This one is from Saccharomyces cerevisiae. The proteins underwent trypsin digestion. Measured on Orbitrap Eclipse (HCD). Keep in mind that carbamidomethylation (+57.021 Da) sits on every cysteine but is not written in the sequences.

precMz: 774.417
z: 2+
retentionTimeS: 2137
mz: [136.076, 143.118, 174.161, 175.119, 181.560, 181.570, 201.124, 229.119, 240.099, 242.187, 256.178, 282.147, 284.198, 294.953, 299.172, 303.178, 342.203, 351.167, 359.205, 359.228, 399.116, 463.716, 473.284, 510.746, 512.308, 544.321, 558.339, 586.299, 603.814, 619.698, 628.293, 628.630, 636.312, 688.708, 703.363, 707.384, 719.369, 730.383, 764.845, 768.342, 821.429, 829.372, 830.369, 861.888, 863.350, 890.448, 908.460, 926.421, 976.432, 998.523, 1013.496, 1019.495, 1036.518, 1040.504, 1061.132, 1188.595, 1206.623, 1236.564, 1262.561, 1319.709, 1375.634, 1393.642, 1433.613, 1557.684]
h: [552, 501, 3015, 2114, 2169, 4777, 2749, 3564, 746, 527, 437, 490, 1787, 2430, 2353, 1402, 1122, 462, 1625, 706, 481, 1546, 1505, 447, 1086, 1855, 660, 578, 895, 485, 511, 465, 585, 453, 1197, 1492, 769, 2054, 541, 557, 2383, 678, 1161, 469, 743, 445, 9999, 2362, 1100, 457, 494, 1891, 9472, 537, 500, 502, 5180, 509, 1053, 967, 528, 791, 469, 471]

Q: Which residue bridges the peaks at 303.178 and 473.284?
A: That is a gap of 170.106, so it matches lysine (K) with acetylation (residue mass 170.106).

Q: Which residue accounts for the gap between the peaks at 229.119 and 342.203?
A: Gap of 113.084 observed, consistent with residue mass 113.084 for leucine or isoleucine (L/I).

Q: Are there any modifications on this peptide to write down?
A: Yes. Present: acetylation on K4 and acetylation on K10.

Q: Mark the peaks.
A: 175.119 y1 +R, 303.178 y2 +Q, 473.284 y3 +K(+42.01), 544.321 y4 +A, 707.384 y5 +Y, 821.429 y6 +N, 908.460 y7 +S, 1036.518 y8 +Q, 1206.623 y9 +K(+42.01), 603.814 y9(2+), 1319.709 y10 +I, 229.119 b2 +DI, 342.203 b3 +I, 512.308 b4 +K(+42.01), 890.448 y7-18, 1019.495 y8-17, 201.124 a2, 284.198 internal-IK(+42.01), 299.172 internal-K(+42.01)Q, 136.076 imm. Y, 143.118 imm. K(ac)

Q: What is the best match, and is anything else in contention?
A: {"DIIK(+42.01)QSNYAK(+42.01)QR": "90%"}

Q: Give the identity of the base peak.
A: You are looking at y7 at m/z 908.460, which corresponds to the last 7 residues (SNYAKQR), charge 1+.

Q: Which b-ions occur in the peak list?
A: b2, b3 and b4.

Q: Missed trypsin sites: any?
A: It has none.

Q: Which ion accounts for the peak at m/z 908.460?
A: m/z: 908.460 | Ion: y7 | Description: the last 7 residues (SNYAKQR), charge 1+